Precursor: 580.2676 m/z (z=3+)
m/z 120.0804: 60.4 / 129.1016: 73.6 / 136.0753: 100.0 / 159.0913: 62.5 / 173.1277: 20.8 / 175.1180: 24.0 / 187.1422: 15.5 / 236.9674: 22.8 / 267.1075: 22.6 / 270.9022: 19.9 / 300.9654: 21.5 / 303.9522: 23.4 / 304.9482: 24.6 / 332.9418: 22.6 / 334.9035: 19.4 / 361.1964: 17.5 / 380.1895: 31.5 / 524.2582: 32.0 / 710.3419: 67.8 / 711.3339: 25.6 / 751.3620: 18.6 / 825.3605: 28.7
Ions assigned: 136.0753 (imm(Y)) | 710.3419 (y4) | 159.0913 (imm(W)) | 524.2582 (y3) | 380.1895 (b3) | 825.3605 (y5) | 175.1180 (y1) | 267.1075 (b2) | 751.3620 (b6) | 361.1964 (y2)
First choice: HELLEEYDWYWR, 0.99
Mods: none; Elemental formula: C83H107N19O23; Monoisotopic mass: 1737.7787 Da; Precursor mass error: +1.3 ppm; Intensity explained: 54%; Bonds covered: 8 of 11; Species: Saccharomyces cerevisiae; Neutral mass: 1737.781 Da; Order not shown by the fragments: H1-E2, L4-E6

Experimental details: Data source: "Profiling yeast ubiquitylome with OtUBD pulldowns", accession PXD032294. Species of origin: Saccharomyces cerevisiae. Experimental condition: material: whole cell lysate, affinity pulldown eluate; medium: YPD; time: mid-exponential phase. Enzyme: trypsin. MS/MS acquired on Q Exactive.